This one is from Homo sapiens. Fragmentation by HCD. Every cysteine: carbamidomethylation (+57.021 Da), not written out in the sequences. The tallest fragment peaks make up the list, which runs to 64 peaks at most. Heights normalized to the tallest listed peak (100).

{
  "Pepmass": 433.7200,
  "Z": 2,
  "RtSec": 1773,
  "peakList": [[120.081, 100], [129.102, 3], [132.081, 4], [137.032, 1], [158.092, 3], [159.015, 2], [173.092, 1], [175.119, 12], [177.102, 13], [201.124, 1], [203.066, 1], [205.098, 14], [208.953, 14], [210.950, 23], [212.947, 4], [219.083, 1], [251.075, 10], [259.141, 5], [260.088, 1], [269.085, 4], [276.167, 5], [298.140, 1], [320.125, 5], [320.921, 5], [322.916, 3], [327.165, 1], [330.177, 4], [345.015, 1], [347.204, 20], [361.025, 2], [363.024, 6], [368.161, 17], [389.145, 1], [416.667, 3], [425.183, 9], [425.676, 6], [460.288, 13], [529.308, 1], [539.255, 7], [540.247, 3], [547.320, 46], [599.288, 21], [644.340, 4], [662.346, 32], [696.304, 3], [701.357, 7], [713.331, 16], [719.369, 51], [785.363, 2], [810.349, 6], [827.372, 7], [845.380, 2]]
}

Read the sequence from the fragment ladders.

The precursor appears at m/z 433.7200 with charge 2+; its neutral mass is 865.425 Da.

y series, reading in from the C-terminus, initial value water plus a proton (19.018):
y1 175.119: +156.101 = R
y2 276.167: +101.048 = T
y3 347.204: +71.037 = A
y4 460.288: +113.084 = L/I
y5 547.320: +87.032 = S
y6 662.346: +115.026 = D
y7 719.369: +57.023 = G
From the last y ion to the intact peptide (MH+): 147.06 = F

Here is the b series, read from the N-terminus and starting from a proton (1.007):
b2 205.098: +204.091 = perhaps F + G (order unknown)
b3 320.125: +115.027 = D

The match is the peptide FGDSLATR. Its calculated mass is 865.429 Da. The steps do not tell L from I, so the letters chosen there are not shown by the ladders.

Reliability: 0.99
Interpreted peaks:
ion	m/z
immonium F	120.081
y1-NH3	158.092
AT internal	173.092
y1	175.119
a2	177.102
SL internal	201.124
DS internal	203.066
b2	205.098
y2-NH3	259.141
GDS internal	260.088
y2	276.167
b3	320.125
y3-NH3	330.177
y3	347.204
b4-H2O	389.145
y4	460.288
y5-H2O	529.308
y5	547.320
y6-H2O	644.340
y6	662.346
y7-H2O	701.357
y7	719.369